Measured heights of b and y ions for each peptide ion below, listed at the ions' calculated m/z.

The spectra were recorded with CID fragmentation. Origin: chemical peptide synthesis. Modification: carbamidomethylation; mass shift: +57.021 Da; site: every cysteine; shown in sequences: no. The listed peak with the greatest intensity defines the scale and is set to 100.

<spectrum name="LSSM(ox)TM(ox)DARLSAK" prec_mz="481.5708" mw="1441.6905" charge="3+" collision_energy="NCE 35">
<mzs>147.113 153.095 201.123 218.150 287.687 288.155 305.182 323.206 380.719 418.266 435.191 454.237 504.761 513.223 536.238 569.765 574.367 578.278 613.281 621.794 645.404 648.800 665.310 683.274 760.431 798.301 869.338 907.467 1008.514 1025.439 1138.523</mzs>
<intensities>1 1 6 1 1 1 1 27 1 6 1 6 4 1 1 1 1 4 2 100 1 2 35 1 1 5 1 1 1 1 1</intensities>
<assignment>"y1" "y3^2" "b2" "y2" "y5^2" "b3" "y3" "y6^2" "y7^2" "y4" "b4" "y8^2" "y9^2" "b9^2" "b5" "b10^2" "y5" "y10^2" "b11^2" "y11^2" "y6" "b12^2" "y12^2" "b6" "y7" "b7" "b8" "y8" "y9" "b9" "b10"</assignment>
</spectrum>

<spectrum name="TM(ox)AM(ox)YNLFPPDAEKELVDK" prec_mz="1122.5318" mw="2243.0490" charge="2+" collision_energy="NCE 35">
<mzs>320.127 361.208 467.163 474.292 523.772 572.298 603.335 620.825 630.226 694.359 731.430 744.269 821.368 857.353 860.472 885.889 889.454 931.509 942.431 962.972 991.966 998.490 1004.422 1046.536 1072.008 1101.474 1143.589 1198.527 1240.642 1313.554 1384.591 1387.710 1500.794 1513.634 1614.837 1641.729 1770.771 1777.901 1883.855 1924.936 1982.924 1995.973</mzs>
<intensities>1 1 1 2 1 1 2 1 1 1 3 1 1 5 2 1 1 13 3 2 3 7 16 3 1 1 4 1 100 2 1 21 3 1 4 1 2 1 2 1 1 1</intensities>
<assignment>"b3" "y3" "b4" "y4" "y9^2" "y10^2" "y5" "y11^2" "b5" "y12^2" "y6" "b6" "b14^2" "b7" "y7" "b15^2" "y15^2" "y8" "b16^2" "y16^2" "b17^2" "y17^2" "b8" "y9" "y18^2" "b9" "y10" "b10" "y11" "b11" "b12" "y12" "y13" "b13" "y14" "b14" "b15" "y15" "b16" "y16" "b17" "y17"</assignment>
</spectrum>

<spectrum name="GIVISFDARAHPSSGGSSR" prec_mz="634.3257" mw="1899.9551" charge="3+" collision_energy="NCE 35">
<mzs>232.117 262.151 270.181 319.149 349.183 367.675 383.265 406.204 436.204 463.226 470.297 480.269 549.774 550.258 584.317 585.292 617.366 637.290 642.806 676.359 716.340 719.875 732.393 734.343 748.386 759.856 803.430 816.398 863.929 865.932 871.402 922.474 942.439 959.531 1030.568 1098.540 1167.627 1169.577 1431.672</mzs>
<intensities>2 1 14 1 2 19 5 1 4 5 4 4 5 12 28 36 15 2 3 2 26 2 2 36 1 100 2 79 4 59 4 1 2 2 7 1 7 1 1</intensities>
<assignment>"y5^2" "y2" "b3" "y7^2" "y3" "y8^2" "b4" "y4" "y9^2" "y5" "b5" "b9^2" "y11^2" "y6" "b11^2" "y12^2" "b6" "y7" "y13^2" "b13^2" "y14^2" "b14^2" "b7" "y8" "b15^2" "y15^2" "b8" "y16^2" "b18^2" "y17^2" "y9" "y18^2" "y10" "b9" "b10" "y11" "b11" "y12" "y14"</assignment>
</spectrum>

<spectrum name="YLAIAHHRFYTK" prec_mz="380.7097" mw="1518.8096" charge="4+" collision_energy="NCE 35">
<mzs>147.113 206.116 269.482 277.155 284.489 321.515 330.175 335.190 348.192 353.854 357.700 391.549 403.719 415.228 426.230 452.923 458.575 461.276 481.770 494.759 530.278 532.313 555.304 558.292 586.820 622.338 636.835 669.372 678.880 687.359 714.393 851.452</mzs>
<intensities>1 1 1 6 1 1 1 1 1 2 1 3 1 100 2 30 1 1 1 2 8 1 1 1 5 2 1 1 1 1 1 1</intensities>
<assignment>"y1" "y3^2" "b7^3" "b2" "y6^3" "b8^3" "y7^3" "b6^2" "b3" "y8^3" "y5^2" "y9^3" "b7^2" "y10^3" "y6^2" "y11^3" "b11^3" "b4" "b8^2" "y7^2" "y8^2" "b5" "b9^2" "y4" "y9^2" "y10^2" "b10^2" "b6" "y11^2" "b11^2" "y5" "y6"</assignment>
</spectrum>

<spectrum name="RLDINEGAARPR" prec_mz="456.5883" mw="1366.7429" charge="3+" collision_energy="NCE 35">
<mzs>135.600 136.589 175.119 193.113 214.640 249.655 250.159 270.192 272.172 285.677 306.677 314.188 371.198 378.709 385.219 399.709 428.273 435.227 435.731 492.273 498.303 499.310 548.797 549.786 570.347 597.323 606.328 612.346 627.369 741.389 756.411 798.410 869.448 870.454 940.485 983.538 1098.565</mzs>
<intensities>1 1 6 1 1 1 2 3 17 3 1 100 4 5 46 3 3 2 17 56 17 10 12 20 3 11 39 23 8 35 2 6 2 1 1 1 1</intensities>
<assignment>"b2^2" "y2^2" "y1" "b3^2" "y3^2" "b4^2" "y4^2" "b2" "y2" "y5^2" "b5^2" "y6^2" "b6^2" "y7^2" "b3" "b7^2" "y3" "b8^2" "y8^2" "y9^2" "b4" "y4" "b10^2" "y10^2" "y5" "b11^2" "y11^2" "b5" "y6" "b6" "y7" "b7" "b8" "y8" "b9" "y9" "y10"</assignment>
</spectrum>

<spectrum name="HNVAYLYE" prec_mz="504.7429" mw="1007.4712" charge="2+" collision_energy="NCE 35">
<mzs>148.060 211.611 252.109 293.143 311.124 349.685 351.178 422.215 424.208 431.216 585.278 587.271 658.308 698.362 757.377 861.425 871.420</mzs>
<intensities>11 1 1 3 73 4 1 10 21 57 26 7 1 100 2 81 1</intensities>
<assignment>"y1" "b4^2" "b2" "b5^2" "y2" "b6^2" "b3" "b4" "y3" "b7^2" "b5" "y4" "y5" "b6" "y6" "b7" "y7"</assignment>
</spectrum>

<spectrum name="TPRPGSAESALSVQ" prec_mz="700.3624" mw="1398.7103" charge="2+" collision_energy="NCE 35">
<mzs>199.108 246.145 333.177 334.180 355.209 398.701 442.217 446.261 452.262 477.736 509.283 517.298 534.278 577.794 596.315 601.312 604.330 627.328 649.839 667.352 733.373 796.395 804.410 883.427 891.442 948.463 954.464 1045.516 1067.548 1154.580 1201.617 1253.648</mzs>
<intensities>1 13 13 1 9 1 2 11 1 9 2 18 28 43 10 3 21 64 6 8 2 18 1 11 1 1 33 14 100 43 2 72</intensities>
<assignment>"b2" "y2" "y3" "b7^2" "b3" "b8^2" "b9^2" "y4" "b4" "b10^2" "b5" "y5" "b11^2" "b12^2" "b6" "y12^2" "y6" "b13^2" "y13^2" "b7" "y7" "b8" "y8" "b9" "y9" "y10" "b10" "y11" "b11" "b12" "y12" "b13"</assignment>
</spectrum>